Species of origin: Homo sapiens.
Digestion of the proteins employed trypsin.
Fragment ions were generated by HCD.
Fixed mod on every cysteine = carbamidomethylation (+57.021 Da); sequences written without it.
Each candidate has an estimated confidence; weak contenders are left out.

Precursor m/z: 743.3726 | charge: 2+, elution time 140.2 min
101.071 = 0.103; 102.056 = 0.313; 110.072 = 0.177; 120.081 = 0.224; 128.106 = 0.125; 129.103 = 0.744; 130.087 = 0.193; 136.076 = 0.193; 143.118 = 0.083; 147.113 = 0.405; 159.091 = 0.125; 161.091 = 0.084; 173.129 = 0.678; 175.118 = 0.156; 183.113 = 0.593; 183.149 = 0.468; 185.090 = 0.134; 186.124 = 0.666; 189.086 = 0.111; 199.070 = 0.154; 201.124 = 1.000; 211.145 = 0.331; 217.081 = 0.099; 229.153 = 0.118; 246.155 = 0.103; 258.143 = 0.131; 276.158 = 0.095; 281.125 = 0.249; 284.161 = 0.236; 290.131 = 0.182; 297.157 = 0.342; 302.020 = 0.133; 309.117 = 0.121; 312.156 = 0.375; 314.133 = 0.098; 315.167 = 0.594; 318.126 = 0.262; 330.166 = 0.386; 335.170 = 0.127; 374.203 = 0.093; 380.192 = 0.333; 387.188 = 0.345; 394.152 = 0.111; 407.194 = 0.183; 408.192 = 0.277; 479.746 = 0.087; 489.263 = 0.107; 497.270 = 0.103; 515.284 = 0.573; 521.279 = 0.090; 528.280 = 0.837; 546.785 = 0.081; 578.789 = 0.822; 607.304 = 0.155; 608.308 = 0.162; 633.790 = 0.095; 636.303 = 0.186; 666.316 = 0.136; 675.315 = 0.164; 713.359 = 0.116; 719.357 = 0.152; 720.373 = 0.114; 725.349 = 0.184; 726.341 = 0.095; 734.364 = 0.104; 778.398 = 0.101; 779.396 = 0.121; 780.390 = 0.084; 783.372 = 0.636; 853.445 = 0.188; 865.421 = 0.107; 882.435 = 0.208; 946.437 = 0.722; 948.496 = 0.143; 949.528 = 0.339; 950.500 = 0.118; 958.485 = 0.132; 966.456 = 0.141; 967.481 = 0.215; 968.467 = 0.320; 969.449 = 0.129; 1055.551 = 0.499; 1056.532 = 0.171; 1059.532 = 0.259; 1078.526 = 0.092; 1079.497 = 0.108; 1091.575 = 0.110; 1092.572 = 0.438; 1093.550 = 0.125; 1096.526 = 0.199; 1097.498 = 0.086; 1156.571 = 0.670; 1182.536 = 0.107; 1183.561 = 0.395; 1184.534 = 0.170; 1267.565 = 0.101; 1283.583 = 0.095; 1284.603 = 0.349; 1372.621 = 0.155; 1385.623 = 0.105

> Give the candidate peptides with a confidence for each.
  ISEPLYFM[Oxidation]DNLK	very strong, 99%

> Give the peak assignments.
{"b2": 201.124, "y9^2": 578.789, "y1-18": 129.103, "y7": 946.437, "a2": 173.129, "y9": 1156.571, "y6": 783.372, "b2-18": 183.113, "y9-64": 1092.572, "y1": 147.113, "b3": 330.166, "b3-18": 312.156, "imm. E": 102.056, "imm. F": 120.081, "y7-64": 882.435, "imm. Y": 136.076, "y1-17": 130.087, "y5": 636.303, "y4": 489.263, "precursor-18^2": 734.364, "internal SEP": 314.133, "internal PLYF": 521.279}